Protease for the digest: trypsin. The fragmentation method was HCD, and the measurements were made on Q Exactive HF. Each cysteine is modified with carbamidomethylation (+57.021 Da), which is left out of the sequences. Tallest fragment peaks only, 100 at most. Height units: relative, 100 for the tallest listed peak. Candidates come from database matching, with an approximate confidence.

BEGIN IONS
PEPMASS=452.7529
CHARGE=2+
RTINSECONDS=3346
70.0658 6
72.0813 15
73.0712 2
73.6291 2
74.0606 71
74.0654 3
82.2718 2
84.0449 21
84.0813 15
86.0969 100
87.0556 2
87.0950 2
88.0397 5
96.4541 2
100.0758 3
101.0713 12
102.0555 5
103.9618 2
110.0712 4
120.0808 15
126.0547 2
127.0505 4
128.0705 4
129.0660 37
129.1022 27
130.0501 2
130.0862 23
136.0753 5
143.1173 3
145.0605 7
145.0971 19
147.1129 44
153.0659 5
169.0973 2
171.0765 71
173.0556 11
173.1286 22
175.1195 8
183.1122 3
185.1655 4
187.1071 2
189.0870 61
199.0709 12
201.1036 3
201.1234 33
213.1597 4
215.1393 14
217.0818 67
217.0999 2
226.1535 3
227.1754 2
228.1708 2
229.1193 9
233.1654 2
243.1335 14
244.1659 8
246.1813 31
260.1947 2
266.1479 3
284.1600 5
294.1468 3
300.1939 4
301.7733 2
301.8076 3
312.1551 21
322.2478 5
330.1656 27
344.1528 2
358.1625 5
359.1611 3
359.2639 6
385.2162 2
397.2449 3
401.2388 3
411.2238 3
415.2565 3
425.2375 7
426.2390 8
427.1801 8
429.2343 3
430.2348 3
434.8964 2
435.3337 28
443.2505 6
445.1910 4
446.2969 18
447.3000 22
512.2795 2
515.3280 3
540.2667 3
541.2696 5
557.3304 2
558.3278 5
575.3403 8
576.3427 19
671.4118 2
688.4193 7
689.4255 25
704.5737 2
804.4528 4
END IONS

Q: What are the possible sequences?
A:
* TDLESLVK | confident

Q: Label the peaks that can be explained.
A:
ion	m/z
imm(L/I)	86.0969
a1	74.0606
b2	217.0818
a2	189.0870
y1	147.1129
SL internal	201.1234
y2	246.1813
b3	330.1656
y1-H2O	129.1022
y1-NH3	130.0862
SL-CO internal	173.1286
b3-H2O	312.1551
imm(E-H2O)	84.0449
y4	446.2969
imm(K-NH3)	84.0813
imm(V)	72.0813
LE internal	243.1335
y4-NH3++	215.1393
b2-H2O	199.0709
DL internal	229.1193
y5	575.3403
y6	688.4193
y3	359.2639
LESL internal	443.2505
imm(E)	102.0555
imm(D)	88.0397
DLE internal	358.1625
DLES internal	445.1910
LV internal	213.1597
LV-CO internal	185.1655
SLV internal	300.1939
SL-H2O internal	183.1122
ESLV internal	429.2343
y5-H2O	557.3304
y2-H2O	228.1708

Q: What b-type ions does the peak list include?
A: b2 and b3.